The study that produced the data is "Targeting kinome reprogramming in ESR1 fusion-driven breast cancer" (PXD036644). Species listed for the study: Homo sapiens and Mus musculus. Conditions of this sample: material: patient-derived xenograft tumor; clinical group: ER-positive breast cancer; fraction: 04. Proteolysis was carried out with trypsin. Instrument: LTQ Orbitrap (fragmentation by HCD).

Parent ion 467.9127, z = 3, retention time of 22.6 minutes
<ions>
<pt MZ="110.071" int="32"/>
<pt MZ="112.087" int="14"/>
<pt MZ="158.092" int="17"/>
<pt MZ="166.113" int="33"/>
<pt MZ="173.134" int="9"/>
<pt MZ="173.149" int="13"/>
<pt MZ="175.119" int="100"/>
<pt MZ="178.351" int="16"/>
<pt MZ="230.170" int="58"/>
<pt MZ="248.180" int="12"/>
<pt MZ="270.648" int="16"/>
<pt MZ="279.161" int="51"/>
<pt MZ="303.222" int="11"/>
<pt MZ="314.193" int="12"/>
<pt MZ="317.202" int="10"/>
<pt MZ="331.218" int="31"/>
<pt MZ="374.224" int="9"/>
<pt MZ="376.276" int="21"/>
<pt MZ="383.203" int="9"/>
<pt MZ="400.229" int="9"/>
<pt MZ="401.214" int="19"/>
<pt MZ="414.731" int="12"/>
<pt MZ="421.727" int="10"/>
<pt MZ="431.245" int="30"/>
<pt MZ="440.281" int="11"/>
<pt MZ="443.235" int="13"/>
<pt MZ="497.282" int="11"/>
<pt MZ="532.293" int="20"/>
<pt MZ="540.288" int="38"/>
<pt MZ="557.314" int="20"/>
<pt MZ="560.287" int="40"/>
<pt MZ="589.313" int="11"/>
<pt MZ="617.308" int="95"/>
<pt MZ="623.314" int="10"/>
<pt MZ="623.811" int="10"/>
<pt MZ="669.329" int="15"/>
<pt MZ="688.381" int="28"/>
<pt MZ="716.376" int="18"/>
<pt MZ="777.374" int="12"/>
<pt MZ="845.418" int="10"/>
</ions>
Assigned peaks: 175.119 y1+ +R, 331.218 y2+ +R, 166.113 y2++, 557.314 y4+ +PE, 279.161 y4++, 421.727 y7++ +GVE, 317.202 b1+ +[TMT6plex]-S, 374.224 b2+ +G, 431.245 b3+ +G, 560.287 b4+ +E, 617.308 b5+ +G, 716.376 b6+ +V, 845.418 b7+ +E, 158.092 y1-NH3+, 314.193 y2-NH3+, 443.235 y3-NH3+, 540.288 y4-NH3+, 270.648 y4-NH3++, 669.329 y5-NH3+, 532.293 a4+, 589.313 a5+, 688.381 a6+, 383.203 internal-PER, 112.087 imm R-NH3, 230.170 cleaved tag
Assignment: [TMT6plex]-SGGEGVEPERR, 99%
Modified residues: a TMT 6/10/11-plex tag on the N-terminus
Chemical formula: C54[13C]4H97N18[15N]O21
Precursor error: -3.4 ppm
Share of listed intensity explained: 77%
Cleavages seen: 9 of 10
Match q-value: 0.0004
Source protein: LIM and SH3 domain protein 1 (Lasp1, Q61792)
Observed mass: 1400.716 Da